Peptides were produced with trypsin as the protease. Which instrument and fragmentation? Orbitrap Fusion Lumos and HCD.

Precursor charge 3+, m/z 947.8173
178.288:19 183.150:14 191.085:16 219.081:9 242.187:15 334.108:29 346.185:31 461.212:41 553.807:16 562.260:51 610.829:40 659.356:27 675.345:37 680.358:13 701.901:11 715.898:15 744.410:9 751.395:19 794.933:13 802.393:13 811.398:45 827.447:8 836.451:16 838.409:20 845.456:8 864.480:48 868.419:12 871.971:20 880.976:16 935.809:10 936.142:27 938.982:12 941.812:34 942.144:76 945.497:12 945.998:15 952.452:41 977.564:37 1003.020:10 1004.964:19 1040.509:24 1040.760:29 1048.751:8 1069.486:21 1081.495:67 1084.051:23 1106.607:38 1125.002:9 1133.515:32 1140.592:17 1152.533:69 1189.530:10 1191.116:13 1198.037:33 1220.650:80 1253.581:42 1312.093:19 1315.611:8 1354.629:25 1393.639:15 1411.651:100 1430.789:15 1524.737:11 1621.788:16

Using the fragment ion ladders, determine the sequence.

For the precursor at m/z 947.8173 in charge state 3+, the neutral mass is 2840.430 Da.

Stepping through the y ions from the C-terminus, beginning from water plus a proton (19.018):
y 346.185: +327.167 = unidentified residues
y 461.212: +115.027 = a gap consistent with D
y 562.260: +101.048 = T
y 675.345: +113.085 = L/I
y 838.409: +163.064 = Y
y 952.452: +114.043 = N
y 1081.495: +129.043 = E
y 1152.533: +71.038 = A
y 1253.581: +101.048 = T
y 1354.629: +101.048 = T
y 1411.651: +57.022 = G
y 1524.737: +113.086 = L/I
y 1621.788: +97.051 = P
Whole peptide (MH+) minus the last y ion: 1219.65 = unidentified residues

Reading from the N-terminal end, the b series starts at a proton (1.007):
b 680.358: +679.351 = unidentified residues
b 751.395: +71.037 = A
b 864.480: +113.085 = L/I
b 977.564: +113.084 = L/I
b 1106.607: +129.043 = E
b 1220.650: +114.043 = N
b 1430.789: +210.139 = perhaps L/I + P (order unknown)

Putting the steps together: <gap 679.351>ALLENPLGTTAENYLT<gap 115.027><gap 327.167>. This is not a full sequence. L = Leu or Ile.

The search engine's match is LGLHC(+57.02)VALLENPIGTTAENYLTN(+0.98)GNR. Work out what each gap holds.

679.351 Da is LGLHC(+57.02)V, whose residues add up to 679.348.
115.027 Da is N(+0.98), whose residues add up to 115.027.
327.167 Da is GNR, whose residues add up to 327.166.
Its calculated mass is 2840.413 Da, and the precursor gives 2840.430.

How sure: very high
Assignments:
1411.651 y13
1220.650 b11
942.144 p-17^3+
1152.533 y10
1081.495 y9
562.260 y5
864.480 b8
811.398 y15^2+
1253.581 y11
952.452 y8
461.212 y4
610.829 b11^2+
1106.607 b10
977.564 b9
675.345 y6
941.812 p-18^3+
346.185 y3
659.356 b12^2+
1354.629 y12
1084.051 b20^2+
871.971 b17-18^2+
838.409 y7
751.395 b7
1140.592 b21^2+
880.976 b17^2+
836.451 b16-18^2+
1621.788 y15
553.807 b10^2+
945.998 b18^2+ isotope
715.898 b13^2+
1430.789 b13
1393.639 y13-18
794.933 b15^2+
1191.116 b22^2+
802.393 y15-18^2+
680.358 b6
868.419 y16^2+
945.497 b18^2+
1524.737 y14
744.410 b14^2+
845.456 b16^2+